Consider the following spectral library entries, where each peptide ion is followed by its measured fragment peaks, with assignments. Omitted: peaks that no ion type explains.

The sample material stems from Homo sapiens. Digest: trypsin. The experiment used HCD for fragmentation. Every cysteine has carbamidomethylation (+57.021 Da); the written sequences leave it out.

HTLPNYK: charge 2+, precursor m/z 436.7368
110.072 100 = imm H
129.103 50 = y1-18
130.087 29 = y1-17
136.076 41 = imm Y
147.113 34 = y1
212.103 15 = int PN
239.114 24 = b2
310.176 16 = y2
334.188 10 = b3-18
352.198 13 = b3
375.166 10 = int PNY
427.730 18 = precursor-18^2+
521.273 41 = y4
545.285 8 = b5-18
563.295 16 = b5
634.356 13 = y5
735.405 16 = y6
Match confidence: very strong, 98%

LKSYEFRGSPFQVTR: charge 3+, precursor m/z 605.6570
120.081 2 = imm F
175.119 6 = y1
223.108 4 = int SY-28
225.160 3 = b2-17
242.186 7 = b2
251.102 2 = int SY
503.291 3 = y4
567.960 2 = y14^3+
568.292 4 = y14^3+ isotope
597.822 25 = y10^2+
599.653 2 = precursor-18^3+
662.347 5 = y11^2+
743.875 15 = y12^2+
744.376 16 = y12^2+ isotope
747.417 5 = y6
778.385 7 = y13-18^2+
787.392 100 = y13^2+
842.931 3 = y14-17^2+
851.436 6 = y14^2+
851.937 8 = y14^2+ isotope
891.465 8 = y8
Match confidence: very strong, 99%

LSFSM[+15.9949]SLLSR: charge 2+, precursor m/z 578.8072
120.081 100 = imm F
173.129 27 = a2
175.119 14 = y1
183.113 5 = b2-18
201.124 21 = b2
207.113 28 = int SF-28
235.075 5 = int SM[+15.9949]
235.108 14 = int SF
245.125 5 = y2-17
262.151 16 = y2
330.182 7 = b3-18
361.697 4 = y6^2+
375.235 18 = y3
396.208 5 = y7-18^2+
405.213 10 = y7^2+
469.742 4 = y8-18^2+
478.748 7 = y8^2+
488.320 14 = y4
557.341 6 = y5-18
575.352 54 = y5
658.389 24 = y6-64
722.388 24 = y6
745.421 72 = y7-64
791.409 6 = y7-18
809.419 66 = y7
892.489 36 = y8-64
956.488 24 = y8
979.522 36 = y9-64
1025.510 6 = y9-18
1043.521 25 = y9
Match confidence: very strong, 99%

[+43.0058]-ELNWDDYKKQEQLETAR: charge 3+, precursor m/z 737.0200
159.092 38 = imm W
173.056 100 = b1
175.119 38 = y1
286.139 9 = b2
347.203 14 = y3
476.247 17 = y4
551.799 15 = y9^2+
589.328 21 = y5
697.380 16 = y11^2+
697.876 21 = y11^2+ isotope
717.387 26 = y6
754.895 15 = y12^2+
812.408 28 = y13^2+
812.904 38 = y13^2+ isotope
846.429 29 = y7
905.439 27 = y14^2+
974.488 45 = y8
1102.580 44 = y9
Match confidence: very strong, 99%

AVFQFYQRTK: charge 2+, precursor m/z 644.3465
101.071 11 = imm Q
120.081 100 = imm F
129.102 6 = y1-18
130.086 5 = y1-17
136.076 23 = imm Y
143.118 70 = a2
147.113 8 = y1
171.113 38 = b2
248.139 6 = int FQ-28
276.135 39 = int FQ
318.181 11 = b3
404.266 9 = y3
532.322 18 = y4
695.386 41 = y5
842.452 96 = y6
953.478 17 = y7-17
970.511 50 = y7
1117.580 53 = y8
Match confidence: very strong, 99%